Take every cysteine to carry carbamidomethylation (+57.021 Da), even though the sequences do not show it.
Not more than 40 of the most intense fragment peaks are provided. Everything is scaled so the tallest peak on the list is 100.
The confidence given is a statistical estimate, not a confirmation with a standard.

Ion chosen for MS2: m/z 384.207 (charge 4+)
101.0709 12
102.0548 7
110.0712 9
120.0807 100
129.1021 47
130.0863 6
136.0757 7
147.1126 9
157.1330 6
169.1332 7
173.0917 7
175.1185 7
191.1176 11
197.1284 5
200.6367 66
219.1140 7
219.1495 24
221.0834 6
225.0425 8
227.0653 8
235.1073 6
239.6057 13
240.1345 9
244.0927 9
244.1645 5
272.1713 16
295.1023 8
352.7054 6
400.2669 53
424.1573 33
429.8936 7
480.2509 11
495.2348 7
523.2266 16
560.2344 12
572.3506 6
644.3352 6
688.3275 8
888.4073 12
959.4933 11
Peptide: VFAEKPAEFDPRK - 0.90
Modifications: none
Chemical formula: C71H108N18O20
Calculated monoisotopic mass: 1532.7987 Da
Bonds covered: 4 of 12
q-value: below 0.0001
Order not fixed by the main ion series: V1-F2, A3-K5, P6-D10, P11-R12
Fragment assignments: 120.0807 Imm-F; 200.6367 y(3)++; 400.2669 y(3)+; 129.1021 y(1)-H2O+; 219.1495 a(2)+; 560.2344 internal PAEFD; 191.1176 internal FA-CO; 959.4933 y(8)+; 480.2509 y(8)++; 147.1126 y(1)+; 219.1140 internal FA; 102.0548 Imm-E; 429.8936 y(11)+++; 644.3352 y(11)++; 130.0863 y(1)-NH3+

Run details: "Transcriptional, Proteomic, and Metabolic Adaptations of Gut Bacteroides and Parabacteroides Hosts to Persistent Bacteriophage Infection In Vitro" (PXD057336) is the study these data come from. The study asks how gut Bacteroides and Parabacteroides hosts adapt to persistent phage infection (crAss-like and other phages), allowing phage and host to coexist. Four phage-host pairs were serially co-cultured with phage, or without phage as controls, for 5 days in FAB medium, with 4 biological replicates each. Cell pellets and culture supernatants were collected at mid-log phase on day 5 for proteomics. enzyme=trypsin. Spectra were acquired by HCD fragmentation; the instrument was Orbitrap Exploris 480.